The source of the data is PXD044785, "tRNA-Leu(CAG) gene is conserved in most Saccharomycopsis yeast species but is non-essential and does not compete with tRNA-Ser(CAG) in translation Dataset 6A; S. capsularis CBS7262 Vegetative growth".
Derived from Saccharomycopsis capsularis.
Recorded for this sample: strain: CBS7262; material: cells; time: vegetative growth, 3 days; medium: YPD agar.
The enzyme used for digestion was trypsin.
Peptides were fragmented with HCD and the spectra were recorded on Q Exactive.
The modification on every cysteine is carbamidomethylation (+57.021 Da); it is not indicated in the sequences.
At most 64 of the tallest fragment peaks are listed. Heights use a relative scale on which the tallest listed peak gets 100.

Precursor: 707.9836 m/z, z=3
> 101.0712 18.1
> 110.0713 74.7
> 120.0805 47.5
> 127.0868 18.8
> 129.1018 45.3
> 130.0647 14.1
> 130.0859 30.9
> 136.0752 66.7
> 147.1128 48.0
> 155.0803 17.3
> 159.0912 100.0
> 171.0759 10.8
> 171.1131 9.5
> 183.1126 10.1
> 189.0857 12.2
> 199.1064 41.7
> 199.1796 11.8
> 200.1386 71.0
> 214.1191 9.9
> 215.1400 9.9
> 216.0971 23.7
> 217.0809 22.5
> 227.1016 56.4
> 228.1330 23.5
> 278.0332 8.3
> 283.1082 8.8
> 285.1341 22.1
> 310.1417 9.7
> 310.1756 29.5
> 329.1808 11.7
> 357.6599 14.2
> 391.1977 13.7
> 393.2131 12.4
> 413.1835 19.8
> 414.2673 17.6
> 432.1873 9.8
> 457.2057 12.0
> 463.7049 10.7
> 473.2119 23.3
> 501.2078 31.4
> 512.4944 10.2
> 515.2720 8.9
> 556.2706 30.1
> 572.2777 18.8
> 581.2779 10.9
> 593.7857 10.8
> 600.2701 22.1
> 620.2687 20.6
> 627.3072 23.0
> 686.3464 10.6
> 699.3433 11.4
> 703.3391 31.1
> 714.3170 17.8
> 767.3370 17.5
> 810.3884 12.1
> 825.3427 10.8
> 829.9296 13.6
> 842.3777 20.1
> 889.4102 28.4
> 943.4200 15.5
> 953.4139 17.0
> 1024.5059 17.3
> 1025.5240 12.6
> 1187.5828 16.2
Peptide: TDFHVNQTPEWFYM[Oxidation]YK
Probability correct: 99%
PTMs: oxidation on M14
Intensity explained: 67%
Bond coverage: 12 of 15
Measured neutral mass: 2120.929 Da
Ion assignments:
> 101.0712 18.1 = imm. Q
> 110.0713 74.7 = imm. H
> 120.0805 47.5 = imm. F
> 127.0868 18.8 = ?
> 129.1018 45.3 = y1-H2O
> 130.0647 14.1 = ?
> 130.0859 30.9 = y1-NH3
> 136.0752 66.7 = imm. Y
> 147.1128 48.0 = y1
> 155.0803 17.3 = ?
> 159.0912 100.0 = imm. W
> 171.0759 10.8 = ?
> 171.1131 9.5 = TP-CO internal
> 183.1126 10.1 = ?
> 189.0857 12.2 = a2
> 199.1064 41.7 = TP internal
> 199.1796 11.8 = ?
> 200.1386 71.0 = ?
> 214.1191 9.9 = VN internal
> 215.1400 9.9 = ?
> 216.0971 23.7 = ?
> 217.0809 22.5 = b2
> 227.1016 56.4 = PE internal
> 228.1330 23.5 = ?
> 278.0332 8.3 = ?
> 283.1082 8.8 = ?
> 285.1341 22.1 = FH internal
> 310.1417 9.7 = ?
> 310.1756 29.5 = y2
> 329.1808 11.7 = ?
> 357.6599 14.2 = b6++
> 391.1977 13.7 = ?
> 393.2131 12.4 = y3-CH4SO
> 413.1835 19.8 = b7-NH3++
> 414.2673 17.6 = ?
> 432.1873 9.8 = ?
> 457.2057 12.0 = y3
> 463.7049 10.7 = b8-NH3++
> 473.2119 23.3 = a4
> 501.2078 31.4 = b4
> 512.4944 10.2 = ?
> 515.2720 8.9 = ?
> 556.2706 30.1 = y4-CH4SO
> 572.2777 18.8 = a5
> 581.2779 10.9 = ?
> 593.7857 10.8 = ?
> 600.2701 22.1 = b5
> 620.2687 20.6 = y4
> 627.3072 23.0 = ?
> 686.3464 10.6 = ?
> 699.3433 11.4 = ?
> 703.3391 31.1 = y5-CH4SO
> 714.3170 17.8 = b6
> 767.3370 17.5 = y5
> 810.3884 12.1 = ?
> 825.3427 10.8 = b7-NH3
> 829.9296 13.6 = ?
> 842.3777 20.1 = b7
> 889.4102 28.4 = ?
> 943.4200 15.5 = b8
> 953.4139 17.0 = y6
> 1024.5059 17.3 = ?
> 1025.5240 12.6 = ?
> 1187.5828 16.2 = ?